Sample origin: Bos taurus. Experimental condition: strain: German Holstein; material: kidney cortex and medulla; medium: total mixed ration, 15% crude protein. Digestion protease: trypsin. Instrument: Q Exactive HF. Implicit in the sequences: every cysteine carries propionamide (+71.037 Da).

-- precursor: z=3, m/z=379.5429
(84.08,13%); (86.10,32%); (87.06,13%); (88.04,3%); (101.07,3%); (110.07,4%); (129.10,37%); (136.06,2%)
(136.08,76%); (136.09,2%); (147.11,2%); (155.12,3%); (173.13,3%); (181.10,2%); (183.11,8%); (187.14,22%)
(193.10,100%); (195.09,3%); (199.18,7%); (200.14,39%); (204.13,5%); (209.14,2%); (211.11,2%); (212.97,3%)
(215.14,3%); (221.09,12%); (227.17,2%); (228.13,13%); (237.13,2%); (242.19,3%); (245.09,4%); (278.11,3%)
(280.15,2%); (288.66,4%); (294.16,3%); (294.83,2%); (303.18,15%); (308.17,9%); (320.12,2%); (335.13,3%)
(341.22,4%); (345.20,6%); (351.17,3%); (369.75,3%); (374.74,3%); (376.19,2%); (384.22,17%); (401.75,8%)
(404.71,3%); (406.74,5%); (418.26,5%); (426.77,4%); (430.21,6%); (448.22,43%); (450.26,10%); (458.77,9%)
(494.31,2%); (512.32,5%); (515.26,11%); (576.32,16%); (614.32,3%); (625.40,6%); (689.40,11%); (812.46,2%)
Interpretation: GYNLLKPM(ox)GK (confidence 99%)
Theoretical neutral mass: 1135.6060 Da
Explained intensity: 79%
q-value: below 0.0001
Protein match: Synaptic vesicle membrane protein VAT-1 homolog (VAT1, F1MUP9)
Protein positions: 281-290
Peak labels:
  84.08 imm K-NH3
  86.10 imm L/I
  87.06 imm N
  129.10 y1-H2O
  136.08 imm Y
  147.11 y1
  193.10 a2
  199.18 LL-CO internal
  200.14 NL-CO internal
  204.13 y2
  221.09 b2
  227.17 LL internal
  228.13 NL internal
  242.19 LK internal
  245.09 PM(ox) internal
  278.11 YN internal
  280.15 y5-NH3^2+
  288.66 y5^2+
  335.13 b3
  341.22 NLL internal
  345.20 b6^2+
  351.17 y3
  369.75 y7-CH4SO^2+
  384.22 y4-CH4SO
  401.75 y7^2+
  426.77 y8-CH4SO^2+
  430.21 b4-H2O
  448.22 b4
  450.26 y8-NH3^2+
  458.77 y8^2+
  512.32 y5-CH4SO
  576.32 y5
  689.40 b6